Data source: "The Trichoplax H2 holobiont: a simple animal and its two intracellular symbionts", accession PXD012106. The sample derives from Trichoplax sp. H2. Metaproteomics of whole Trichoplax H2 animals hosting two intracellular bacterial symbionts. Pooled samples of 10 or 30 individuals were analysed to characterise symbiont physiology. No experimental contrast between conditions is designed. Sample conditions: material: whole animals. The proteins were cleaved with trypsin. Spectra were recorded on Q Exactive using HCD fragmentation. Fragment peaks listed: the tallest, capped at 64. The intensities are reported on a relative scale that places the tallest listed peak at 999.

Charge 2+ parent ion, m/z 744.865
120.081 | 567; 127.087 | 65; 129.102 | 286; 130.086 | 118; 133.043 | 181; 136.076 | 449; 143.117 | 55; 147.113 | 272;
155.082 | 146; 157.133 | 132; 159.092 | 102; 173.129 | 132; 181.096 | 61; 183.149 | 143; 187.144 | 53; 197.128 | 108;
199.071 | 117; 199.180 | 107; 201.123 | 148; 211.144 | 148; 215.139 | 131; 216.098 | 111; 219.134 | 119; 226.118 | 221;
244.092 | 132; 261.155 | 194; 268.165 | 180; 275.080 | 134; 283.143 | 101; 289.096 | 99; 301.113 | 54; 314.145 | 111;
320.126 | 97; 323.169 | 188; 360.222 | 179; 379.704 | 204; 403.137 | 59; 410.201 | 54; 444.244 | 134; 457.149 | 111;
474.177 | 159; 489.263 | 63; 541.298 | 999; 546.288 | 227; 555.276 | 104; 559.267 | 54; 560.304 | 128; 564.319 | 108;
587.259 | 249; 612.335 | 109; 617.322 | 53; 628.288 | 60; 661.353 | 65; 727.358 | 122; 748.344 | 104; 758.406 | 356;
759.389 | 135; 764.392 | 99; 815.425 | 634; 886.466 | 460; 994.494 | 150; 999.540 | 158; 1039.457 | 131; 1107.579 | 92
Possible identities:
1. LSEEM(+15.99)TGLAPPQSL, probability 90%
Explained intensity: 15%
Backbone bonds with an ion: 5 of 13
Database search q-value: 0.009
Order taken from the database: L1-S2, E3-L8, P11-Q12, S13-L14
Explained peaks: 219.134 y(2), 444.244 y(4), 541.298 y(5), 612.335 y(6), 201.123 b(2), 173.129 a(2)